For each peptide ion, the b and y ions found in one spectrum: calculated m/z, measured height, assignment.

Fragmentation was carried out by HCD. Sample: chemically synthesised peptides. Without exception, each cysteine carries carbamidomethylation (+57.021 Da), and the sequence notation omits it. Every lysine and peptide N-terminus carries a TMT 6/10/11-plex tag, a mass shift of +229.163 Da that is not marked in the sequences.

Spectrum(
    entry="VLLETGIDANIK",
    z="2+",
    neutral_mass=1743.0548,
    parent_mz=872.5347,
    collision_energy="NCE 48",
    mz=[329.239,376.276,442.323,489.360,555.407,603.403,674.440,684.449,785.497,789.467,842.518,1070.630],
    intensity=[100,29,57,9,19,4,5,12,3,1,4,3],
    ann=["b1","y1","b2","y2","b3","y3","y4","b4","b5","y5","b6","b8"]
)

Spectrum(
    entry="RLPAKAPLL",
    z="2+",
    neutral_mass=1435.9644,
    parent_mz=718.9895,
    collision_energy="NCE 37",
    mz=[342.239,386.271,413.276,499.355,512.855,526.357,548.374,596.900,653.442,667.445,770.534,938.624,1024.703,1051.708],
    intensity=[18,72,6,23,57,14,100,48,71,6,7,54,8,32],
    ann=["y3","b1","y4","b2","b5++","y8++","b6++","b7++","b8++","b4","y5","y7","b5","y8"]
)

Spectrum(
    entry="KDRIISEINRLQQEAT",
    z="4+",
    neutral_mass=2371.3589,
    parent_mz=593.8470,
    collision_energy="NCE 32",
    mz=[120.066,191.103,351.731,434.271,471.966,562.014,599.709,642.395,650.903,685.081,728.095,751.774],
    intensity=[24,8,1,4,2,5,2,16,2,33,100,62],
    ann=["y1","y2","b2++","b7+++","b8+++","b10+++","b11+++","b12+++","b7++","b13+++","b14+++","b15+++"]
)

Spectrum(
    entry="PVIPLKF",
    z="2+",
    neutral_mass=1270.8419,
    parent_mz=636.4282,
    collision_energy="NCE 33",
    mz=[426.291,523.344,539.375,553.889,636.428,733.481,749.512,846.565,945.633],
    intensity=[5,1,8,3,100,12,1,2,1],
    ann=["b2","y2","b3","b6++","y3","y4","b5","y5","y6"]
)

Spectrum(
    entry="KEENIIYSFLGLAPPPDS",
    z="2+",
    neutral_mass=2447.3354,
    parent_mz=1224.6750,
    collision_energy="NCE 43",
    mz=[221.077,318.130,415.182,512.235,587.428,716.471,845.513,959.556,1072.640,1185.724,1348.788,1435.820],
    intensity=[3,42,100,23,9,5,5,19,9,5,2,1],
    ann=["y2","y3","y4","y5","b1","b2","b3","b4","b5","b6","b7","b8"]
)

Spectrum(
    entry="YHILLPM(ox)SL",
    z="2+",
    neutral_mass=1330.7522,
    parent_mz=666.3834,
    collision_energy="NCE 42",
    mz=[110.071,132.102,219.134,366.169,378.734,393.234,435.276,463.222,530.292,643.377,756.461,869.545],
    intensity=[4,2,5,6,8,30,2,13,100,53,32,7],
    ann=["immonium H","y1","y2","y3","b4++","b1","b5++","y4","b2","b3","b4","b5"]
)

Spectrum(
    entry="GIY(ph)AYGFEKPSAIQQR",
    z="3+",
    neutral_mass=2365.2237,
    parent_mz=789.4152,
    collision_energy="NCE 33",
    mz=[175.119,287.192,303.178,400.276,431.236,544.320,578.854,615.357,643.375,702.389,714.343,716.909,745.420,784.402,799.442,877.406,934.427,1032.534,1096.563,1156.700,1210.538],
    intensity=[40,21,8,15,9,4,29,5,6,5,13,5,14,100,51,11,9,5,14,5,9],
    ann=["y1","b1","y2","b2","y3","y4","y8++","y5","y9++","y6","b4","y10++","y11++","b9++","y7","b5","b6","b14++","b15++","y8","b8"]
)

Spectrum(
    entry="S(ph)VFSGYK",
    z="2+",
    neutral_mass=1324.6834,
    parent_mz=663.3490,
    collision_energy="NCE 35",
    mz=[376.276,397.169,496.237,539.339,596.361,643.305,683.393,730.337,787.359,830.461,929.529,950.422],
    intensity=[100,83,5,30,82,15,82,1,1,67,39,4],
    ann=["y1","b1","b2","y2","y3","b3","y4","b4","b5","y5","y6","b6"]
)